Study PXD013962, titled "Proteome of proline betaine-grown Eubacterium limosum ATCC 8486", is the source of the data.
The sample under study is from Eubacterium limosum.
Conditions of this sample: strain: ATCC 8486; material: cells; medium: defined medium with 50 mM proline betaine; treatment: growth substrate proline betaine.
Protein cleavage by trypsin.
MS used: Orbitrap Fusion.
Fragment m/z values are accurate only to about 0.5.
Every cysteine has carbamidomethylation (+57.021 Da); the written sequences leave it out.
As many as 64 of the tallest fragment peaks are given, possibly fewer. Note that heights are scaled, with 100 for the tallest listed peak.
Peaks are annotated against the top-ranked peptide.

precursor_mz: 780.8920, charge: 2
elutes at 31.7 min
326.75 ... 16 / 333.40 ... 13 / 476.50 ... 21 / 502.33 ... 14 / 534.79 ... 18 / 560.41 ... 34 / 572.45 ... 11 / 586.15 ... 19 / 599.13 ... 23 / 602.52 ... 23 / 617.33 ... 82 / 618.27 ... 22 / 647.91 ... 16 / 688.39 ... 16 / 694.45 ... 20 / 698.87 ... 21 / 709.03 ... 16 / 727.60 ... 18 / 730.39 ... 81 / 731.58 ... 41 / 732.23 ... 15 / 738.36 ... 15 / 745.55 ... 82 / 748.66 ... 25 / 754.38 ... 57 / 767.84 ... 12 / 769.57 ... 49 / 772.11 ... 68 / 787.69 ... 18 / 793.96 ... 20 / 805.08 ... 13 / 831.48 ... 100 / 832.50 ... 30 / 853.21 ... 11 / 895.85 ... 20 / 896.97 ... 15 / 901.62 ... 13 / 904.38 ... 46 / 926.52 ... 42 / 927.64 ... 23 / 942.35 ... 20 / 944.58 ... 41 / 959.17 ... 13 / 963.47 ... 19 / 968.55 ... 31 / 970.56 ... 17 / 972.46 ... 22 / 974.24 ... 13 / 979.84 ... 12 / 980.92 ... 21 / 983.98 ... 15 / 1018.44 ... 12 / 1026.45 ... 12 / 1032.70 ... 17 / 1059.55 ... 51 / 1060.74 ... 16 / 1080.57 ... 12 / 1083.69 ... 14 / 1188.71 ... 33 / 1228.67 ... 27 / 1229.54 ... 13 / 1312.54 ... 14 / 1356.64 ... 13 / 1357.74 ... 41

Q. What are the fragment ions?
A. 560.41 [y5], 831.48 [y8 +TLG], 944.58 [y9 +L], 1059.55 [y10 +D], 1188.71 [y11 +E], 709.03 [y13^2 +DL], 502.33 [b5], 1228.67 [b12], 1357.74 [b13 +E], 926.52 [b9-H2O], 617.33 [b6 or y6], 730.39 [y7 or b7], 772.11 [parent-H2O^2], 832.50 [y8 13C], 927.64 [b9-H2O 13C], 1060.74 [y10 13C], 1229.54 [b12 13C]

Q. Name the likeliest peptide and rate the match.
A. SGDLEDLTLGNIEGK, 99%

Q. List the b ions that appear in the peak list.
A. b5, b12 and b13.